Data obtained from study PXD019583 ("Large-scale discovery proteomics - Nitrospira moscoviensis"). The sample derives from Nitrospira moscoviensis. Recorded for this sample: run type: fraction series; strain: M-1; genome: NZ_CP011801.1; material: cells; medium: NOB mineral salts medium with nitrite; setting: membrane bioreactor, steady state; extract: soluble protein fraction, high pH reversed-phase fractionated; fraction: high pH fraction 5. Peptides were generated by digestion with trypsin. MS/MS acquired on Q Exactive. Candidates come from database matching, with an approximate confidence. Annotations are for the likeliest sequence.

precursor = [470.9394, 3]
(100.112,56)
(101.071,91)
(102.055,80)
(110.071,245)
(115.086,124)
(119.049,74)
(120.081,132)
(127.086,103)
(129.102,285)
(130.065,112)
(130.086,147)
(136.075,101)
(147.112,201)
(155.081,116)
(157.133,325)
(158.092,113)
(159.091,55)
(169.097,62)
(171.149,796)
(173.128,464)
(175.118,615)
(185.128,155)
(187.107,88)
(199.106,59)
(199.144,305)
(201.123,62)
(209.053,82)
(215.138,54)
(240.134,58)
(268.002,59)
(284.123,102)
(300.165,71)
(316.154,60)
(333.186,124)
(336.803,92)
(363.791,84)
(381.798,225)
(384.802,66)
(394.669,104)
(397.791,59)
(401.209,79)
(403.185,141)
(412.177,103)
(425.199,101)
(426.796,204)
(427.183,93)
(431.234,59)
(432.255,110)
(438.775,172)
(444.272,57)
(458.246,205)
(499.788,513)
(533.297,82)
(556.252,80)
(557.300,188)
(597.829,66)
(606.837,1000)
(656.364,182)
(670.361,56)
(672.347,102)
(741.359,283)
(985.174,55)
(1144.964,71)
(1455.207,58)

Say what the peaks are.
- 175.118: y(1)+ +R
- 401.209: y(3)+ +PE
- 499.788: y(8)++
- 557.300: y(9)++ +D
- 606.837: y(10)++ +V
- 656.364: y(11)++ +V
- 199.144: b(2)+ +VV
- 158.092: y(1)-NH3+
- 597.829: y(10)-H2O++
- 171.149: a(2)+
- 102.055: imm(E)

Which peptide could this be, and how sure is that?
VVVDTLNRLPER - high

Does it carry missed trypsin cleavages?
Number missed: 1, directly after R8.

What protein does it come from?
Putative enzyme (NITMOv2_3378, A0A0K2GFN1), residues 168 to 179.